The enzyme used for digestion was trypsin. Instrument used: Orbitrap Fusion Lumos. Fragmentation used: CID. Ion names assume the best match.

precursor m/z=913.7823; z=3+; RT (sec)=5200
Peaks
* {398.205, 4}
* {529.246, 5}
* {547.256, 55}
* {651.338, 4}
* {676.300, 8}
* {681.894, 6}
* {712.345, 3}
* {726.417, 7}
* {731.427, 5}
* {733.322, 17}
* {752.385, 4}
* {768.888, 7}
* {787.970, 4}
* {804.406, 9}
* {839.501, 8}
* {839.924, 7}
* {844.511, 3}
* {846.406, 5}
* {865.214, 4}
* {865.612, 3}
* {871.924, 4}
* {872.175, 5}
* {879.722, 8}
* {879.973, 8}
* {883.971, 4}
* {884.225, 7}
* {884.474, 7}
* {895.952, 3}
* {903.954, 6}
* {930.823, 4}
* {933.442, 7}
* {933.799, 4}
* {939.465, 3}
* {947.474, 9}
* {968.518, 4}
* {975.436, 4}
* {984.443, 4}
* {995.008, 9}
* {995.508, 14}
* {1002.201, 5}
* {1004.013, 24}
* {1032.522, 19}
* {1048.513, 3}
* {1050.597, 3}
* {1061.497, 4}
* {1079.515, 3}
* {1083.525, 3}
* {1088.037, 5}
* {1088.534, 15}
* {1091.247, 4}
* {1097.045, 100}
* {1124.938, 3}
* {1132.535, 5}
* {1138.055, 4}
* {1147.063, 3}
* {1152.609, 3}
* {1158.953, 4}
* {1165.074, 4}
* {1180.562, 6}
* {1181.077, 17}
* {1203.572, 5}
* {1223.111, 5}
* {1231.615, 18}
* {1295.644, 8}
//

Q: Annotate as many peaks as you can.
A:
y5: 547.256
y6 +E: 676.300
y7 +G: 733.322
y8 +L: 846.406
y9 +S: 933.442
y10 +Q: 1061.497
y11 +A: 1132.535
y12 +A: 1203.572
y22 2+: 1083.525
b14 2+: 712.345
b15 2+ +L: 768.888
b16 2+ +A: 804.406
b17 2+ +A: 839.924
b18 2+ +Q: 903.954
b19 2+ +S: 947.474
b20 2+ +L: 1004.013
b21 2+ +G: 1032.522
b22 2+ +E: 1097.045
b25 2+ +PAT: 1231.615
y5-H2O: 529.246
b20-H2O 2+: 995.008
b20-NH3 2+: 995.508
b22-H2O 2+: 1088.037
b22-NH3 2+: 1088.534
b25-NH3 2+: 1223.111
int(PATQ): 398.205

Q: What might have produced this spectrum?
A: FNQAIAHPGEMVGALAAQSLGEPATQM [very strong]

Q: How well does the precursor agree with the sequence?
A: Error in ppm: +3.4 (calculated m/z 913.7792).